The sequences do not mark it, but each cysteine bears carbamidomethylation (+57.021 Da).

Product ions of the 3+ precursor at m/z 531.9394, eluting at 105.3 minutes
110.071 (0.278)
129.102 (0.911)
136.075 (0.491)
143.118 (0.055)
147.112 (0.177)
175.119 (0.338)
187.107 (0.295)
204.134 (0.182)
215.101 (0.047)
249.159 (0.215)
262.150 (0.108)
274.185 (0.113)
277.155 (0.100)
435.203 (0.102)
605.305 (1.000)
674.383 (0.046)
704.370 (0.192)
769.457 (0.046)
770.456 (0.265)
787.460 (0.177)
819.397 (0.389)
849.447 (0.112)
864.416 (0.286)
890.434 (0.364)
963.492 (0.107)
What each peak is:
y1: 147.11
y2: 204.13
b5: 605.31
b6: 704.37
b7: 819.40
b8: 890.43
y1-H2O: 129.10
y2-NH3: 187.11
internal DV: 215.10
imm Y: 136.08
Match: YRDVAVDAVGLCAGK 0.99
Formula: C68H112N20O22S
Theoretical neutral mass: 1592.7981 Da
Precursor error: -1.1 ppm
Share of listed intensity explained: 63%
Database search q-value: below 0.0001
Organism: Pseudomonas putida
Stretches of unproven order: Y1-A5, V9-A13

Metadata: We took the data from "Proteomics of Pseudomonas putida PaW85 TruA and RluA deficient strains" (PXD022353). Sample species: Pseudomonas putida KT2440. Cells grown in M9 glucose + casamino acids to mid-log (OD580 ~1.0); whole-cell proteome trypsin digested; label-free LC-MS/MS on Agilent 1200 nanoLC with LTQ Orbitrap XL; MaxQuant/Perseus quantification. Experimental condition: strain: PaW85 (KT2440 isogenic); material: whole cells; genotype: rluA deletion; medium: M9 glucose + casamino acids; time: mid-log phase. Protein digestion was performed with trypsin. The experiment used LTQ Orbitrap XL as its mass spectrometer.